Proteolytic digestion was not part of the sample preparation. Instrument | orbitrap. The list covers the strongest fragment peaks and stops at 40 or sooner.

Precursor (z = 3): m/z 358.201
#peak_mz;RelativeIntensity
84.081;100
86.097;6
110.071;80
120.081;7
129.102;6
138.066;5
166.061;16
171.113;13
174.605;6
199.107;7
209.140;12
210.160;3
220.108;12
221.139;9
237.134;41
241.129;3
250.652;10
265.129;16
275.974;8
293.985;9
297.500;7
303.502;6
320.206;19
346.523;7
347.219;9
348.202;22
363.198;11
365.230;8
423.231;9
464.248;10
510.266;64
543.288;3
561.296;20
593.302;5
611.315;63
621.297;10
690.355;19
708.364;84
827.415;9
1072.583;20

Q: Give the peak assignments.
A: 423.231 = y3 +TRF, 510.266 = y4 +S, 611.315 = y5 +T, 708.364 = y6 +P, 365.230 = b3 +KVH, 593.302 = y5-H2O, 690.355 = y6-H2O, 827.415 = y7-H2O, 210.160 = b2-H2O, 347.219 = b3-H2O, 348.202 = b3-NH3, 174.605 = b3-NH3++, 1072.583 = prec, 171.113 = int PT-CO, 199.107 = int PT, 209.140 = int VH-CO, 237.134 = int VH, 543.288 = int PTSTR, 84.081 = Imm-K-NH3, 110.071 = Imm-H, 120.081 = Imm-F

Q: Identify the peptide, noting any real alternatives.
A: KVHPTSTRF (confidence 99%)

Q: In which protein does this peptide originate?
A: Inositol-3-phosphate synthase 1 (ISYNA1, Q9NPH2), residues 40 to 48.

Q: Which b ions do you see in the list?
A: b3.

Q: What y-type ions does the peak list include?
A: y3, y4, y5 and y6.

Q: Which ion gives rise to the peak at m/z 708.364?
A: The annotation at m/z 708.364 is y6, which stands for the last 6 residues (PTSTRF), charge 1+.